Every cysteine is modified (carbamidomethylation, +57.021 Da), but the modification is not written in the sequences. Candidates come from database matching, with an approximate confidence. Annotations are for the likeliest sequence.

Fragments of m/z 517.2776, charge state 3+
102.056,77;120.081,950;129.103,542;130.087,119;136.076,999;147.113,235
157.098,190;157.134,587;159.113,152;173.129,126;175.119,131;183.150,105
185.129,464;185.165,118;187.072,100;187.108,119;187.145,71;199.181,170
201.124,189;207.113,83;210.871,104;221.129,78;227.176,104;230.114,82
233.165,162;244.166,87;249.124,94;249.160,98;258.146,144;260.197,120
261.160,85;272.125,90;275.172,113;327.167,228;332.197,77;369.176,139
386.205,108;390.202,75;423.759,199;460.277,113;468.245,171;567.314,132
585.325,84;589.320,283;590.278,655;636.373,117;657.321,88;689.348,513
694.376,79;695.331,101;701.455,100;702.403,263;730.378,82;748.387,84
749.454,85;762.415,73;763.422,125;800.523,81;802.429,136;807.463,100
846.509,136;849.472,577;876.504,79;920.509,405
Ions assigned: 147.113 y1 +K | 275.172 y2 +Q | 590.278 y5 +GEE | 689.348 y6 +V | 802.429 y7 +I | 157.098 b2 +VG | 272.125 b3 +D | 585.325 b6 +LTV | 748.387 b7 +Y | 130.087 y1-17 | 258.146 y2-17 | 386.205 y3-18 | 468.245 b5-18 | 567.314 b6-18 | 730.378 b7-18 | 129.103 a2 | 102.056 imm(E) | 136.076 imm(Y)
Best hit: VGDLTVYIVGEEQK (99%)
Modified residues: none | Calculated monoisotopic mass: 1548.8035 Da | Error: +4.8 ppm | Share of listed intensity explained: 36% | Bonds covered: 8 of 13 | Residues the ladder does not order: V1-G2, L4-V6, G10-E12

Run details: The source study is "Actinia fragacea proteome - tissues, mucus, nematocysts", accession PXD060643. Taxon: Actinia fragacea. Experimental condition: extract: SDT buffer protein extract, trypsin digest. Digest: trypsin. How were the spectra acquired? On Q Exactive HF, using HCD.